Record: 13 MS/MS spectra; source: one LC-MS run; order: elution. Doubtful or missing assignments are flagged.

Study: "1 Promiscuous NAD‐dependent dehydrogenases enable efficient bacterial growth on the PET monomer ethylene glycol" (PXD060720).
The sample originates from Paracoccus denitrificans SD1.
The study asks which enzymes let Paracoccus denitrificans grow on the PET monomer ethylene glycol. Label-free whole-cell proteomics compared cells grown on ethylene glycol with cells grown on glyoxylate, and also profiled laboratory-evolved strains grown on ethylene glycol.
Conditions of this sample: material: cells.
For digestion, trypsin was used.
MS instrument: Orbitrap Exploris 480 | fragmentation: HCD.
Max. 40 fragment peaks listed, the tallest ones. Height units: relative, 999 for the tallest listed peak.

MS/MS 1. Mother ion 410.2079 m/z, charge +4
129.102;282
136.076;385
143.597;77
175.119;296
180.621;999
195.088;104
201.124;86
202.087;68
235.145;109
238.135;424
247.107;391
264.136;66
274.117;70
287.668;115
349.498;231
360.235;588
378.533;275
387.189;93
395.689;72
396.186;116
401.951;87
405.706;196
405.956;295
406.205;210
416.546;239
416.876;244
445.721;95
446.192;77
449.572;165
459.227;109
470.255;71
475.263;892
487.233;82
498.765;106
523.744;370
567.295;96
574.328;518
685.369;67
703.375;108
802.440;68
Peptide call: unknown
Observed mass: 1636.802 Da

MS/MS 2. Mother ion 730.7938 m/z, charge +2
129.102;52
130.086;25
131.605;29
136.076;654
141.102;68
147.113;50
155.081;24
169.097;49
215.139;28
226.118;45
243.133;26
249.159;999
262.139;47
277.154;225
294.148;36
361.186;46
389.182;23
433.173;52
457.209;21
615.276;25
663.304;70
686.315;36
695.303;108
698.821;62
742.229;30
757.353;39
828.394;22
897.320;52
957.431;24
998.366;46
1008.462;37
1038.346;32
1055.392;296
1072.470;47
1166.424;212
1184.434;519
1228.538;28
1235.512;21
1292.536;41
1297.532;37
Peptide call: not identified
Observed mass: 1459.573 Da

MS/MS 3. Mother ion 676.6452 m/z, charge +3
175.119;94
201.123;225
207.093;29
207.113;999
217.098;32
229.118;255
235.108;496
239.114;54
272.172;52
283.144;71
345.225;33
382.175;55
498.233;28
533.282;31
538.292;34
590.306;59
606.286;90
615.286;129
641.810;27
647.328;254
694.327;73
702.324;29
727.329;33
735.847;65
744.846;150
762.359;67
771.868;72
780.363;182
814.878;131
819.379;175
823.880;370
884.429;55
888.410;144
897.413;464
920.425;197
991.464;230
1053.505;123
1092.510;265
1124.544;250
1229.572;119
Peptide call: no confident match
Observed mass: 2026.914 Da

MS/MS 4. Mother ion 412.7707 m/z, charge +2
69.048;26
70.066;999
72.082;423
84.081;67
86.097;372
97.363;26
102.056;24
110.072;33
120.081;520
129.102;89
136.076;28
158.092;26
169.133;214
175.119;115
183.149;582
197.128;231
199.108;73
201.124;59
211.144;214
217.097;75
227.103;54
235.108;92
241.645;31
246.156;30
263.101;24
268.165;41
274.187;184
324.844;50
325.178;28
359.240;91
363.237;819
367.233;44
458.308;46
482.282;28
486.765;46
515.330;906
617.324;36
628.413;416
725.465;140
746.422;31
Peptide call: VPIGVIAR
ID confidence: strong, 90%
Chemical formula: C38H69N11O9
Error: -1.4 ppm
Explained intensity: 78%
Observed mass: 823.527 Da
Labelled peaks:
69.048;26 none
70.066;999 immonium P
72.082;423 immonium V
84.081;67 none
86.097;372 immonium L/I
97.363;26 none
102.056;24 none
110.072;33 none
120.081;520 none
129.102;89 none
136.076;28 none
158.092;26 y1-NH3
169.133;214 a2
175.119;115 y1
183.149;582 internal PI-CO
197.128;231 b2
199.108;73 none
201.124;59 none
211.144;214 internal PI
217.097;75 none
227.103;54 none
235.108;92 none
241.645;31 none
246.156;30 y2
263.101;24 none
268.165;41 internal PIG
274.187;184 none
324.844;50 none
325.178;28 none
359.240;91 y3
363.237;819 y7++
367.233;44 b4
458.308;46 y4
482.282;28 none
486.765;46 none
515.330;906 y5
617.324;36 none
628.413;416 y6
725.465;140 y7
746.422;31 none

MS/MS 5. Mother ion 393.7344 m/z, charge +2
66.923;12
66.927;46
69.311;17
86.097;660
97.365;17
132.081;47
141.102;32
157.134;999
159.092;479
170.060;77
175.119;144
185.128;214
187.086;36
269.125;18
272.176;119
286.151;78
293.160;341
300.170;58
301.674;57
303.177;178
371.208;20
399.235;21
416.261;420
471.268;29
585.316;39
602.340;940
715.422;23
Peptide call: unassigned
Observed mass: 785.454 Da

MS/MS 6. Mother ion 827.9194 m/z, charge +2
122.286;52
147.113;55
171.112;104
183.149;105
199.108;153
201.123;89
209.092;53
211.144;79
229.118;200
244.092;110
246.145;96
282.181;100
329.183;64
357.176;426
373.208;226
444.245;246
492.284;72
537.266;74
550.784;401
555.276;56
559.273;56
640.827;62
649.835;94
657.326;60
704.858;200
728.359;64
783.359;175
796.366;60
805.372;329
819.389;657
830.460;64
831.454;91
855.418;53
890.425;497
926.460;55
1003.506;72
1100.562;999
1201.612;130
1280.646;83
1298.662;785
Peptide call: unidentified
Observed mass: 1653.824 Da

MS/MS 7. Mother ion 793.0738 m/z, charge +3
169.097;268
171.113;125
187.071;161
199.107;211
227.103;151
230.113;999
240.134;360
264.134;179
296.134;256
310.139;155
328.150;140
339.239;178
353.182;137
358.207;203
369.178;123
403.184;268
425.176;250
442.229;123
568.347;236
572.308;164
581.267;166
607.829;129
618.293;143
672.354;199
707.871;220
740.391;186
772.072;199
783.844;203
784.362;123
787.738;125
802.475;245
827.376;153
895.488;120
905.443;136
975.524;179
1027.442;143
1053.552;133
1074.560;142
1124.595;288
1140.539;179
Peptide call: unknown
Observed mass: 2376.200 Da

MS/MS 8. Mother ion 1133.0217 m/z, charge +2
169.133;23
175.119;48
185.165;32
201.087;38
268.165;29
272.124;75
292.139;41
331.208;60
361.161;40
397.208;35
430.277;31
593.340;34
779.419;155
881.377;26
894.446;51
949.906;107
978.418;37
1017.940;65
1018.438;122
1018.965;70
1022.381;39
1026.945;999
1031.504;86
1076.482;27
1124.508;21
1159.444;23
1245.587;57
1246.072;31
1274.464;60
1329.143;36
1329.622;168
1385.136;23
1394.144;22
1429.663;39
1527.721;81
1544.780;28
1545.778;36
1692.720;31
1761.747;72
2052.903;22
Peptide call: no reliable match
Observed mass: 2264.029 Da

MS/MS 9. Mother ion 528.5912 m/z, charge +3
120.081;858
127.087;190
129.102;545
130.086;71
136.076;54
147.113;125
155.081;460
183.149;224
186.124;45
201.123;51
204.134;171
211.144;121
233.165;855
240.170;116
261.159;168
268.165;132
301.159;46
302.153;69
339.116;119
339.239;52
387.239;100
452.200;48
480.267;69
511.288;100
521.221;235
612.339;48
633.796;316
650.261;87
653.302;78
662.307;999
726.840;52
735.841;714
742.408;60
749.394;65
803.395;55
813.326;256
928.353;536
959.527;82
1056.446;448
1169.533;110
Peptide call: no peptide assigned
Observed mass: 1582.752 Da

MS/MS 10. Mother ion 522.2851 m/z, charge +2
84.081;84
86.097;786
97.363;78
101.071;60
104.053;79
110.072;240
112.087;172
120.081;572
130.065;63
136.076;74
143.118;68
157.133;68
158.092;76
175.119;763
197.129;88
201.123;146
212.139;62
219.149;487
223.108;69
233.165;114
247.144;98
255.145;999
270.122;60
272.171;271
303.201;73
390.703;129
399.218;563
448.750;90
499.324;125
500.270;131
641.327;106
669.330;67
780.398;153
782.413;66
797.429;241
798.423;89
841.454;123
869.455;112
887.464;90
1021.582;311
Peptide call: no reliable match
Observed mass: 1042.556 Da

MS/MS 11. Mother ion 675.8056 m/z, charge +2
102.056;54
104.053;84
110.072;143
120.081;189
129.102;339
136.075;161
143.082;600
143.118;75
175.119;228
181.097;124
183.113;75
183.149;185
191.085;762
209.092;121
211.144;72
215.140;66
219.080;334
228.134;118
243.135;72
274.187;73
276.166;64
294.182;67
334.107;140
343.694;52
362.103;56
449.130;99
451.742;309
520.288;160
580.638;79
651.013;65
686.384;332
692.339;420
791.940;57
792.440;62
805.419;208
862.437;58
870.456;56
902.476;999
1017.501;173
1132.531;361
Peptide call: unassigned
Observed mass: 1349.597 Da

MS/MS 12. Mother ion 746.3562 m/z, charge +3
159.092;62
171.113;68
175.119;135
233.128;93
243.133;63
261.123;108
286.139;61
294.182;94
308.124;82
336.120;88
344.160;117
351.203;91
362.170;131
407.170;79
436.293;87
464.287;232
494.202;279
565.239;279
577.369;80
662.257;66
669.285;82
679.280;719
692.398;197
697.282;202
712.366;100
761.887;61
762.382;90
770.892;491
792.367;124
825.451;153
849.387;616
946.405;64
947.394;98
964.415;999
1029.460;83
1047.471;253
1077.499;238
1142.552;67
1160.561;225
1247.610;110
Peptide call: not identified
Observed mass: 2236.047 Da

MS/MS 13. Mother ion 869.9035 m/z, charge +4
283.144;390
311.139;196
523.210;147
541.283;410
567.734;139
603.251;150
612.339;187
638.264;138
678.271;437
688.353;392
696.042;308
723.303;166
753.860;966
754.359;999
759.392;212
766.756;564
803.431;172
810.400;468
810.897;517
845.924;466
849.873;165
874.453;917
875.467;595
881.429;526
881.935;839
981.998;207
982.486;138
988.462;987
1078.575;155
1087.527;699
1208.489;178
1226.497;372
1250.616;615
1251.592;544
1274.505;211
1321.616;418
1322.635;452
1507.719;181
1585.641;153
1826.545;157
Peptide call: unassigned
Observed mass: 3475.585 Da
Some peaks fit a peptide that may have been co-isolated: FYPGEETNDATFAASLAALGQAYVNDAFSAAHR, 4+, precursor 869.66. Ions: b2 at 311.139; y5 at 541.283; y6 at 688.353; b6 at 723.303; y7 at 759.392; y9 at 988.462; y10 at 1087.527